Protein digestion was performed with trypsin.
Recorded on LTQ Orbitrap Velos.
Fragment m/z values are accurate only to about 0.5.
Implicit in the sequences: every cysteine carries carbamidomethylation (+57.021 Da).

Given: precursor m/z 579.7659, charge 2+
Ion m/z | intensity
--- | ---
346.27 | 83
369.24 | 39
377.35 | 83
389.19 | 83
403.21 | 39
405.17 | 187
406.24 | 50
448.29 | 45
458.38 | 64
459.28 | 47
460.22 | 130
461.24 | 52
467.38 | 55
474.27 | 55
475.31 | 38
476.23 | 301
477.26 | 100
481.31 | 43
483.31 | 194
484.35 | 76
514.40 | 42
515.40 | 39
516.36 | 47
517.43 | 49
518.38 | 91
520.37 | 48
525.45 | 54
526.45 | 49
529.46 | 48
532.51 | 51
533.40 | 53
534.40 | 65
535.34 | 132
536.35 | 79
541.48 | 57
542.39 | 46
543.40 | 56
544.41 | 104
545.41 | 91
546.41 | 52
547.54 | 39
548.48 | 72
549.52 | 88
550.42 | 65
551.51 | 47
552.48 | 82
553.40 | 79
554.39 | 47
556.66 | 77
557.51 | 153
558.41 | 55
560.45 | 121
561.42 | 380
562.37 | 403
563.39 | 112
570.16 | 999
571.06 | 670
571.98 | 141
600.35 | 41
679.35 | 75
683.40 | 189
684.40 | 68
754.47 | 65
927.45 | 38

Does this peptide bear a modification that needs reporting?
Yes. To be listed: cyclisation to pyroglutamate on the N-terminus.

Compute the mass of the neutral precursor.
Take the m/z, subtract 1.00728, multiply what remains by 2, and you get 1157.517 Da.

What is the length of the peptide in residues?
10 residues in total.

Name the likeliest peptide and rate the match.
1. (-17.03)-QNYSLSHNGR: confident

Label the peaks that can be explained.
ion	m/z
y3	346.27
y4	483.31
y6	683.40
b3	389.19
b4	476.23
b8	927.45
a4	448.29
b4 M+1	477.26
y4 M+1	484.35
y6 M+1	684.40